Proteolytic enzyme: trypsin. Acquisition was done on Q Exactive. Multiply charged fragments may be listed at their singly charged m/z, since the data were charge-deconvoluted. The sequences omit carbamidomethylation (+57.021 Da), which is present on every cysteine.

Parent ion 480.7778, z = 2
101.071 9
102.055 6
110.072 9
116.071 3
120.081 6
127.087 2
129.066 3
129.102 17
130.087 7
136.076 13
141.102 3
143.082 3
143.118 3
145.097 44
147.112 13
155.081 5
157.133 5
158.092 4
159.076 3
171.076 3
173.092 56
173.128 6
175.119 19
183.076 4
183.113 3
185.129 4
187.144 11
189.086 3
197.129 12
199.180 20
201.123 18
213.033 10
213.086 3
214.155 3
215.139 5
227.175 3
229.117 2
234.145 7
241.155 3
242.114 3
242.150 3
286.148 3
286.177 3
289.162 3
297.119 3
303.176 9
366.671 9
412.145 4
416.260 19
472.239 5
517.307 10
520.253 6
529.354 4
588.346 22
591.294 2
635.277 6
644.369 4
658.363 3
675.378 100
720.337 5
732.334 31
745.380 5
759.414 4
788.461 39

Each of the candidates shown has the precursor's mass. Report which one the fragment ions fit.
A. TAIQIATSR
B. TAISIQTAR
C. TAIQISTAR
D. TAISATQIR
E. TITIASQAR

Answer: D

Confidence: probable, 95%
Ion assignments:
175.119	y1
416.260	y3
517.307	y4
588.346	y5
675.378	y6
788.461	y7
173.092	b2
286.177	b3
158.092	y1-NH3
155.081	b2-H2O
145.097	a2
157.133	internal-AI-CO
159.076	internal-SA
173.128	internal-IS-CO
183.113	internal-IS-H2O
185.129	internal-AI
201.123	internal-IS
214.155	internal-QI-CO
242.150	internal-QI
101.071	imm Q